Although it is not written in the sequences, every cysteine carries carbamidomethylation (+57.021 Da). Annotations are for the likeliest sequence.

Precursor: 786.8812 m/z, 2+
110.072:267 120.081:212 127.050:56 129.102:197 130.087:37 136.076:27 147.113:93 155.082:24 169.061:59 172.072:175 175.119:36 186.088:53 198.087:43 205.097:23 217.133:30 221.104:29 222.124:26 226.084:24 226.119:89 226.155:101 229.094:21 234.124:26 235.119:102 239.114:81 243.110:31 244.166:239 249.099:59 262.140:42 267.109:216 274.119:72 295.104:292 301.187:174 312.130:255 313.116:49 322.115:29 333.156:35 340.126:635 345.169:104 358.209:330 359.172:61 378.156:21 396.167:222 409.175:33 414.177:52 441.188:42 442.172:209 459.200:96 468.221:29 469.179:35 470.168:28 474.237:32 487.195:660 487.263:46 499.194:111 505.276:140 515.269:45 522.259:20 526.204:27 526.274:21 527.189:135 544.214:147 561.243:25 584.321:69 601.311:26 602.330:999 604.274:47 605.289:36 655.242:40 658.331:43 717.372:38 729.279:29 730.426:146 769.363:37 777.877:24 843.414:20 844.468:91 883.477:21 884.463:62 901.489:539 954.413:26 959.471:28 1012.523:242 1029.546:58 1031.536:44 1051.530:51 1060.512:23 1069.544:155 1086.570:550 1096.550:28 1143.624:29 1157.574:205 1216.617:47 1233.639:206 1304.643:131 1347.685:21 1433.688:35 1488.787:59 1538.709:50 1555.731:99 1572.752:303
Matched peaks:
- imm F, 120.081
- y1-H2O, 129.102
- y1-NH3, 130.087
- y1, 147.113
- int. GP, 155.082
- b2, 169.061
- int. GN, 172.072
- int. GQ, 186.088
- a3, 198.087
- int. FG, 205.097
- b3, 226.084
- y2-H2O, 226.155
- int. GGN, 229.094
- int. GQG, 243.110
- y2, 244.166
- y3, 301.187
- a4, 312.130
- b4-H2O, 322.115
- int. FGQ, 333.156
- b4, 340.126
- y4, 358.209
- int. PFGG, 359.172
- a5, 459.200
- b5-H2O, 469.179
- b5-NH3, 470.168
- b5, 487.195
- int. NKPF, 487.263
- y5, 505.276
- b6-H2O, 526.204
- b6-NH3, 527.189
- b6, 544.214
- y6, 602.330
- b7-NH3, 655.242
- y7, 730.426
- precursor-H2O++, 777.877
- y8, 844.468
- y9-NH3, 884.463
- y9, 901.489
- b10-NH3, 954.413
- y10-NH3, 1012.523
- y10, 1029.546
- y11-NH3, 1069.544
- y11, 1086.570
- y12-NH3, 1216.617
- y12, 1233.639
- y13, 1347.685
- precursor, 1572.752
Proposed peptide: [-17.0265]-QGGNFGQGNKPFGGPK
Confidence in the match: secure
PTMs: cyclisation to pyroglutamate on the N-terminus
Chemical formula: C70H101N21O21
Calculated monoisotopic mass: 1571.7481 Da
Precursor error: -0.2 ppm
Cleavages seen: 14 of 15
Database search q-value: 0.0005
Observed mass: 1571.748 Da
Residues whose order the peaks leave open: Q1-G2

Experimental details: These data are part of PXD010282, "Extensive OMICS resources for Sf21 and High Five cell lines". Species in the dataset: Spodoptera frugiperda and Trichoplusia ni. Digestion: trypsin. Processing: isotope clusters collapsed and converted to charge 1; other peaks left as measured.